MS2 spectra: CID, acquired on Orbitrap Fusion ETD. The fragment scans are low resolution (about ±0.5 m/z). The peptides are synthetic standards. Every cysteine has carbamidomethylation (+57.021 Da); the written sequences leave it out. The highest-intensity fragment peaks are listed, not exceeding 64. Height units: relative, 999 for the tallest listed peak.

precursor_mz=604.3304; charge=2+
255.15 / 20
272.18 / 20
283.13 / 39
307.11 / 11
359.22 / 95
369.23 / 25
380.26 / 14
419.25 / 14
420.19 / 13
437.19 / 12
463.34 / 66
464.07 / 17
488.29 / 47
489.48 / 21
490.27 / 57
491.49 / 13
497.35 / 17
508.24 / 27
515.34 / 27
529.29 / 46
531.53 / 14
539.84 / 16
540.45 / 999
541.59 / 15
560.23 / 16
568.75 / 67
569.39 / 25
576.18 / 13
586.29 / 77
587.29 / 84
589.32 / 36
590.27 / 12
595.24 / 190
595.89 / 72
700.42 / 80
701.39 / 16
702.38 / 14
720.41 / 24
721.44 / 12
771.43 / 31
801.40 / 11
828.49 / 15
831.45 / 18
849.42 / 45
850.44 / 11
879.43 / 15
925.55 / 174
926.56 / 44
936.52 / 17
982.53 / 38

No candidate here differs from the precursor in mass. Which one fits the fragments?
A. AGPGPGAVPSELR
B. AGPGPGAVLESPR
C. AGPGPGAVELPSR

Candidate B: AGPGPGAVLESPR. Tally of matched b and y ions: 13 for A, 19 for B and 15 for C.

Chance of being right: 99%
Labelled peaks: y2 (272.18), b4 (283.13), y3 (359.22), y9++ (463.34), y4 (488.29), y4 iso1 (489.48), b7-H2O (490.27), b7 (508.24), y11++ (540.45), y12++ (568.75), b8-H2O (589.32), b8-H2O iso1 (590.27), precursor-H2O++ (595.24), y6 (700.42), y6 iso1 (701.39), b9 (720.41), b9 iso1 (721.44), y7 (771.43), b10 (849.42), b10 iso1 (850.44), y9 (925.55), y9 iso1 (926.56), y10 (982.53)